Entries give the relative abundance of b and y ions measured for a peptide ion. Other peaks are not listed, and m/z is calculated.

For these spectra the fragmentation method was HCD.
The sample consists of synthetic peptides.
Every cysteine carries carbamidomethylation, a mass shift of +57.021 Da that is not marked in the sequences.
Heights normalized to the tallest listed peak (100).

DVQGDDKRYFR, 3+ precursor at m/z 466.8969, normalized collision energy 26
215.103 9 b2
343.161 2 b3
385.227 20 y5^2
442.741 5 y6^2
500.254 2 y7^2
528.765 50 y8^2
592.794 100 y9^2

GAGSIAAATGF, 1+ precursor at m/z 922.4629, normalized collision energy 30
166.086 19 y1
186.087 26 b3
223.108 35 y2
273.119 67 b4
324.155 98 y3
386.203 35 b5
457.241 57 b6
528.278 100 b7
537.267 31 y6
599.315 54 b8
700.362 24 b9

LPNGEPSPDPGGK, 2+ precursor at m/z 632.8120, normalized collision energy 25
211.144 4 b2
261.156 1 y3
325.187 2 b3
358.208 100 y4
382.208 1 b4
511.251 31 b5
527.744 1 y11^2
570.288 3 y6
576.270 39 y12^2
657.320 1 y7
695.336 2 b7
754.373 42 y8
883.416 2 y9
907.416 72 b9
940.437 6 y10
1054.480 8 y11

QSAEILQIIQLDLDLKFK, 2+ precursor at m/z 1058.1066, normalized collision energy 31
147.113 9 y1
216.098 26 b2
287.135 17 b3
294.181 29 y2
416.178 61 b4
422.276 28 y3
529.262 48 b5
535.360 48 y4
642.346 30 b6
650.387 17 y5
737.437 6 y12^2
763.471 34 y6
770.404 24 b7
793.979 4 y13^2
850.521 3 y14^2
878.498 35 y7
883.488 22 b8
950.561 3 y16^2
991.582 39 y8
996.572 10 b9
1119.641 49 y9
1124.631 3 b10
1232.725 100 y10
1345.809 58 y11
1473.868 41 y12
1586.952 40 y13
1700.036 9 y14

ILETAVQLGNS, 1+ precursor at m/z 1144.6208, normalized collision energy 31
227.175 36 b2
356.218 32 b3
390.198 15 y4
518.257 43 y5
528.303 100 b5
627.371 79 b6
755.430 67 b7
868.514 35 b8

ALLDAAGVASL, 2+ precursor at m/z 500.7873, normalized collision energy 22
132.102 94 y1
185.128 56 b2
219.134 100 y2
290.171 39 y3
298.213 13 b3
413.239 13 b4
446.261 23 y5
484.277 14 b5
517.298 16 y6
555.314 24 b6
588.335 8 y7
612.335 14 b7
703.362 9 y8
711.404 56 b8
782.441 58 b9
816.446 20 y9
869.473 41 b10

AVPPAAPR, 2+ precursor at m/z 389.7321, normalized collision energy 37
171.113 4 b2
175.119 6 y1
256.153 62 y5^2
272.172 8 y2
304.679 15 y6^2
343.209 13 y3
414.246 38 y4
511.299 100 y5
608.352 21 y6

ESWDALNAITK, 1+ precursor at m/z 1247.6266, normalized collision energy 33
147.113 5 y1
217.082 3 b2
248.160 35 y2
361.245 20 y3
432.282 56 y4
518.188 29 b4
546.325 82 y5
589.225 53 b5
659.409 40 y6
702.309 33 b6
730.446 48 y7
816.352 25 b7
845.473 16 y8
887.389 100 b8
1000.473 11 b9
1031.552 11 y9
1118.584 6 y10

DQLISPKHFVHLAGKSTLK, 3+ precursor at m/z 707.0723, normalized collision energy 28
147.113 32 y1
244.093 100 b2
260.197 7 y2
357.177 68 b3
448.277 4 y4
470.261 9 b4
477.790 28 y9^2
533.788 4 b9^2
557.293 4 b5
633.393 12 y6
651.851 13 b11^2
669.388 25 y12^2
704.430 29 y7
733.436 7 y13^2
743.912 7 b13^2
781.962 26 y14^2
817.514 20 y8
825.478 70 y15^2
836.470 6 b15^2
882.020 58 y16^2
938.562 30 y17^2
954.573 12 y9
987.052 6 b18^2
1165.636 10 b10

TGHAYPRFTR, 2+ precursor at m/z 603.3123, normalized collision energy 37
159.076 2 b2
175.119 63 y1
276.167 4 y2
296.135 100 b3
338.698 5 y5^2
367.172 54 b4
420.230 8 y6^2
423.235 12 y3
455.748 9 y7^2
516.257 16 b9^2
524.278 30 y8^2
530.236 21 b5
552.789 19 y9^2
676.389 19 y5
783.390 4 b7
839.452 9 y6
910.489 14 y7
930.458 2 b8
1031.506 8 b9

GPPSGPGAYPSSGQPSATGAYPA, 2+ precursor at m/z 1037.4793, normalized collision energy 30
187.108 100 y2
339.166 11 b4
350.171 22 y3
396.188 9 b5
550.262 2 b7
621.299 20 b8
784.362 61 b9
834.399 6 y9
881.415 4 b10
968.447 6 b11
1055.479 5 b12
1240.559 51 b14
1290.596 3 y14
1424.644 4 b16
1495.681 4 b17
1596.729 2 b18
1724.787 3 b20
1887.851 6 b21

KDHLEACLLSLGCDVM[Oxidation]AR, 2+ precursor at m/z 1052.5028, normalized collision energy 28
492.260 25 y4
494.272 50 b4
623.315 50 b5
694.352 50 b6
824.339 75 y7
930.942 100 y16^2
967.467 75 b8
988.455 50 y17^2
1024.455 100 y9
1080.551 75 b9
1137.539 50 y10
1250.623 25 y11
1280.667 50 b11
1410.654 50 y12

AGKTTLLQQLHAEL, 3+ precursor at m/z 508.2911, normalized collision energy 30
129.066 3 b2
132.102 19 y1
257.161 5 b3
286.674 3 b6^2
343.216 5 b7^2
358.208 4 b4
407.245 3 b8^2
419.725 4 y7^2
459.256 16 b5
469.241 21 y4
572.340 100 b6
582.325 17 y5
583.332 4 y10^2
596.346 3 b11^2
631.864 6 b12^2
685.424 25 b7
696.386 10 b13^2
710.383 24 y6
813.483 5 b8
838.442 22 y7
951.526 3 y8

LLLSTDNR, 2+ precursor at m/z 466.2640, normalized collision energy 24
227.175 59 b2
289.162 9 y2
340.259 5 b3
353.180 7 y6^2
404.189 3 y3
409.722 2 y7^2
427.292 1 b4
505.237 10 y4
592.269 49 y5
705.353 100 y6
818.437 8 y7